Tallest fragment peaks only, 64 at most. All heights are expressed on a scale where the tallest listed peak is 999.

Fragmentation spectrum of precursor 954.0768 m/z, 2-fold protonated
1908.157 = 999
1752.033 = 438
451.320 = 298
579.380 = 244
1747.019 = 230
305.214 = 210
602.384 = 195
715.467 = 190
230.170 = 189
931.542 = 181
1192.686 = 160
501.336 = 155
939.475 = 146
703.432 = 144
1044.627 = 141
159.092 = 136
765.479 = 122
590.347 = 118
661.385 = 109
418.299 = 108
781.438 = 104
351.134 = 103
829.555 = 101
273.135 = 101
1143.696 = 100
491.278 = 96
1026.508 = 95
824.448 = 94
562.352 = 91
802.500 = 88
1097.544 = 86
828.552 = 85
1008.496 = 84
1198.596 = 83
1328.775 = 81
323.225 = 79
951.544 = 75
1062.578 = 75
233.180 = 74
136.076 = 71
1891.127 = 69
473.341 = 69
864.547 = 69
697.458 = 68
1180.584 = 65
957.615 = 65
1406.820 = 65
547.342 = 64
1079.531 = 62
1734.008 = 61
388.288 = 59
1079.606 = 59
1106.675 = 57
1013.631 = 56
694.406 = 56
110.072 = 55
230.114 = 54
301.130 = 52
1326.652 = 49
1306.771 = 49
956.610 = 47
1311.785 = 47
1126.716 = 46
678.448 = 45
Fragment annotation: [(451.320, "y1"), (579.380, "y2"), (694.406, "y3"), (781.438, "y4"), (951.544, "y6"), (1079.606, "y7"), (1192.686, "y8"), (1406.820, "y10"), (501.336, "b2"), (602.384, "b3"), (715.467, "b4"), (828.552, "b5"), (956.610, "b6"), (1013.631, "b7"), (1126.716, "b8"), (1328.775, "b10"), (562.352, "y2-NH3"), (1062.578, "y7-NH3"), (697.458, "b4-H2O"), (473.341, "a2"), (305.214, "intact tag")]
Best match: [TMTpro]-PVTILQGLSDQK[TMTpro]
Certainty: almost certain
Modified residues: a TMTpro tag on the N-terminus and a TMTpro tag on K12
Molecular formula: C73[13C]14H149N17[15N]4O25
Monoisotopic mass: 1906.1385 Da
Precursor error: +0.3 ppm
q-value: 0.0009
Taxon: Python bivittatus
Neutral mass: 1906.139 Da
Residues the ladder does not order: P1-V2

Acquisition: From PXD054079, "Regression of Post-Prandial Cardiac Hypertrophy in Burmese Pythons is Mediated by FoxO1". This one is from Python bivittatus. Sample conditions: material: heart ventricle tissue; mixed: pooled feeding timepoints (TMT multiplex). Enzymatic digestion was performed using trypsin. Which instrument? Q Exactive HF-X. Peaks come from MaxQuant's processed lists, in which most multiply charged fragments are given as 1+.